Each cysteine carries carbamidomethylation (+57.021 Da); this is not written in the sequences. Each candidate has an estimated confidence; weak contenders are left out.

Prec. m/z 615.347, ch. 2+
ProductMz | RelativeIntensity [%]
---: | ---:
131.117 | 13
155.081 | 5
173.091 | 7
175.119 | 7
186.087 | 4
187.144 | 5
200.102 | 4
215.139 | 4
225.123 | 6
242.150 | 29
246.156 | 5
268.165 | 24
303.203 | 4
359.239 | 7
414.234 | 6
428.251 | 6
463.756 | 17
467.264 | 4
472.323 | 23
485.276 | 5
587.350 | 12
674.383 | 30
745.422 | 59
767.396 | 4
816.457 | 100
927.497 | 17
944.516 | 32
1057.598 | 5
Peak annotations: [(175.12, "y1+"), (246.16, "y2+"), (359.24, "y3+"), (472.32, "y4+"), (587.35, "y5+"), (674.38, "y6+"), (745.42, "y7+"), (816.46, "y8+"), (944.52, "y9+"), (1057.60, "y10+"), (173.09, "b2+"), (414.23, "b4+"), (485.28, "b5+"), (927.50, "y9-NH3+"), (463.76, "y9-H2O++"), (155.08, "b2-H2O+"), (268.17, "b3-H2O+"), (467.26, "b5-H2O+"), (187.14, "internal TL-CO"), (200.10, "internal QA"), (215.14, "internal TL"), (242.15, "internal LQ")]
Proposed peptide: ATLQAASDILAR [almost certain, 99%]
Modified residues: none; Calculated mass: 1228.6776 Da; Backbone bonds with an ion: 10 of 11; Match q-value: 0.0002

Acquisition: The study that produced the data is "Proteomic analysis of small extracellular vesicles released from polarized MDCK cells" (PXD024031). This one is from Canis lupus familiaris. The study asks whether polarized epithelial cells release distinct types of small extracellular vesicles from their apical and basolateral sides. Small extracellular vesicles were isolated from the conditioned media of polarized MDCK cells grown on culture inserts and analysed by shotgun proteomics. Serum-free media cleared by stepwise centrifugation and 0.22 µm filtration; sEVs pelleted by ultracentrifugation (P100); TCA precipitation; DTT/iodoacetic acid; trypsin; SCX and C18 tip cleanup; EASY-nLC 1200 with Q Exactive Plus, data-dependent MS/MS. Recorded for this sample: strain: MDCK; material: small extracellular vesicles (100,000 g pellet) from conditioned medium; medium: culture medium without fetal bovine serum. Enzyme used for proteolysis: trypsin.